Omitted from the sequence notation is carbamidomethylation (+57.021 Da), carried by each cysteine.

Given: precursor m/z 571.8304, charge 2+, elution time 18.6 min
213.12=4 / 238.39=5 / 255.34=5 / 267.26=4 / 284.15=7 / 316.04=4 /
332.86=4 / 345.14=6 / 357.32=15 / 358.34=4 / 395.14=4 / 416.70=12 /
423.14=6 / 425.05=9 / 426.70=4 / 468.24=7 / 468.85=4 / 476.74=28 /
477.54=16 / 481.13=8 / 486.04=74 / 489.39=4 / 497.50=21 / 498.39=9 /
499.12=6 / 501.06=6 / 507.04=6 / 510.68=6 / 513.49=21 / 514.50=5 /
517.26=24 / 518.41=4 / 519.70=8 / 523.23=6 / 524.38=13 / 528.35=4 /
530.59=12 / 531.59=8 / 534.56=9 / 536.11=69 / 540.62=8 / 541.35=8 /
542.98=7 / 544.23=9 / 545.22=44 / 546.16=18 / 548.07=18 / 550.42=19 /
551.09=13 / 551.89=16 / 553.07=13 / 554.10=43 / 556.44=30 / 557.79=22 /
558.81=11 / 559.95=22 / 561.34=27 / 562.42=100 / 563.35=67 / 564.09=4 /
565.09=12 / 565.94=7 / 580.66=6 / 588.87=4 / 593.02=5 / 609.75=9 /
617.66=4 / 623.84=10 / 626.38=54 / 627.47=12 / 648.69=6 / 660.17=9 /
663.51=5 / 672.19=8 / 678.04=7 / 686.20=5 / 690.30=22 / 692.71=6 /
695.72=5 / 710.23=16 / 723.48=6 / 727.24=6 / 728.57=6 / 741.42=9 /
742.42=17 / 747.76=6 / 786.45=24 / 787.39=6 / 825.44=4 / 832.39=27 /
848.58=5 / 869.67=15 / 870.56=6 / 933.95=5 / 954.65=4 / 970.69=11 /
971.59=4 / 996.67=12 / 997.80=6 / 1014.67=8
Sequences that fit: {"ATTQDIRPLK": 0.99}
Molecular formula: C49H87N15O16; Theoretical neutral mass: 1141.6455 Da; Mass error: +0.6 ppm; Intensity explained: 35%; Order not shown by the fragments: P8-L9
Fragment ions: 357.32 y3 | 358.34 y3 iso1 | 486.04 y8++ | 513.49 y4 | 514.50 y4 iso1 | 517.26 b5 | 518.41 b5 iso1 | 536.11 y9++ | 562.42 p-H2O++ | 626.38 y5 | 627.47 y5 iso1 | 723.48 y6-H2O | 741.42 y6 | 786.45 b7 | 787.39 b7 iso1 | 869.67 y7 | 870.56 y7 iso1 | 970.69 y8 | 971.59 y8 iso1 | 996.67 b9 | 997.80 b9 iso1

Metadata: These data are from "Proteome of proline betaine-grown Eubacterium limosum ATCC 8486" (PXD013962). Sample organism: Eubacterium limosum. Experimental condition: strain: ATCC 8486; material: cells; medium: defined medium with 50 mM proline betaine; treatment: growth substrate proline betaine. The enzyme used for digestion was trypsin. Instrument used: Orbitrap Fusion. Fragment tolerance: 0.5 m/z.